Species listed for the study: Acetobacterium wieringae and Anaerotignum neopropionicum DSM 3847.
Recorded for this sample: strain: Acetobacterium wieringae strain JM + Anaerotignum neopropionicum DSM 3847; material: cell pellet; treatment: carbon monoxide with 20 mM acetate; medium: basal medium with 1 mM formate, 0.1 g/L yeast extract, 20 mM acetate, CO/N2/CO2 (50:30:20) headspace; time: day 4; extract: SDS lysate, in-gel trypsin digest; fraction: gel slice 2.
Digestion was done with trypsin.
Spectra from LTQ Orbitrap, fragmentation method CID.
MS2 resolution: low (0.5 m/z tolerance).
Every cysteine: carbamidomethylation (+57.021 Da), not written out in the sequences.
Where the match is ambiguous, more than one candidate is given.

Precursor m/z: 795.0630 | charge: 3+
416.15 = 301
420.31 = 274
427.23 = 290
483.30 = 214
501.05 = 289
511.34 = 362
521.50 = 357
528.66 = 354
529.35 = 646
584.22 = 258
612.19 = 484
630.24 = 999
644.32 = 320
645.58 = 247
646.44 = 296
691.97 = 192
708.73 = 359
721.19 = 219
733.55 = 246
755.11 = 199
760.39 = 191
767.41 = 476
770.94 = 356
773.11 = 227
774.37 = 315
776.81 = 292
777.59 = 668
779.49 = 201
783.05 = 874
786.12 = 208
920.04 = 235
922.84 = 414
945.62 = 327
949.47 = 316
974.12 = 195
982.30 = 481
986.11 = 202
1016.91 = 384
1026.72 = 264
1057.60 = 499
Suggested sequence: TGM[+15.9949]AGLVSGLDTDSLVESLTSASR
Est. probability: 0.90
Mass error: +3.7 ppm
Share of listed intensity explained: 19%
Backbone bonds with an ion: 6 of 23
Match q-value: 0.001
Peak assignments: b6-H2O 529.35 | b16(2+) 767.41 | y5 521.50 | y9 949.47 | b7 646.44 | y4 420.31 | b8 733.55